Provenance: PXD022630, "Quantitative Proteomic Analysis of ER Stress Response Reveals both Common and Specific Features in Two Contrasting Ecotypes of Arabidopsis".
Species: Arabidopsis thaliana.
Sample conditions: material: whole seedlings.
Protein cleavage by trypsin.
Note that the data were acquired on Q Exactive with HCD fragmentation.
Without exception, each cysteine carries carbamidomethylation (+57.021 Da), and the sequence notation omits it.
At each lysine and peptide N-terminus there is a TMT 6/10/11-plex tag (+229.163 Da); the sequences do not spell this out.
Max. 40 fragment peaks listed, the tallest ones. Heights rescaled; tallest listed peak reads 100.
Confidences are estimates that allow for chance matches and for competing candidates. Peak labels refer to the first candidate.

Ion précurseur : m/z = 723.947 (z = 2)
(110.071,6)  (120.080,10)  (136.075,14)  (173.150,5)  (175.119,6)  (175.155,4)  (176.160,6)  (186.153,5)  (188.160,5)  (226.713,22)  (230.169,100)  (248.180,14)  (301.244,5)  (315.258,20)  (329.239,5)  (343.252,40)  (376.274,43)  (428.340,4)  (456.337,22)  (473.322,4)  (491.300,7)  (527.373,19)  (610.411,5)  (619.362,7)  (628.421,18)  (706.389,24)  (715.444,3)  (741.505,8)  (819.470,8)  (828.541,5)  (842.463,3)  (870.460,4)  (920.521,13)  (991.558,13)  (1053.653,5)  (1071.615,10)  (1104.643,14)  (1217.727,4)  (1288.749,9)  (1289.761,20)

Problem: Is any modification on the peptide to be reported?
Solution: No, there is none to report.

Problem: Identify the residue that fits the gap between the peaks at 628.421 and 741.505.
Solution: The two peaks differ by 113.084; this matches leucine or isoleucine (L/I), residue mass 113.084.

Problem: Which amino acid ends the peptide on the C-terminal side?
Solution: K, lysine.

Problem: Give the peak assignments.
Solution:
376.274,y1 +K
491.300,y2 +D
619.362,y3 +Q
706.389,y4 +S
819.470,y5 +I
920.521,y6 +T
991.558,y7 +A
1104.643,y8 +L
343.252,b1 +L
456.337,b2 +L
527.373,b3 +A
628.421,b4 +T
741.505,b5 +I
828.541,b6 +S
1071.615,b8 +QD
610.411,b4-H2O
315.258,a1
428.340,a2
230.169,intact tag

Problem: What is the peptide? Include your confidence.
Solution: LLATISQDK, firm

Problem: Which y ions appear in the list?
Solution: y1, y2, y3, y4, y5, y6, y7 and y8.

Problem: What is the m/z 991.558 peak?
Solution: The ion observed at m/z 991.558 is y7. It represents the last 7 residues (ATISQDK), charge 1+.

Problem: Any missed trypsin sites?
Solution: No, none.

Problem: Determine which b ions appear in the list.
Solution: b1, b2, b3, b4, b5, b6 and b8.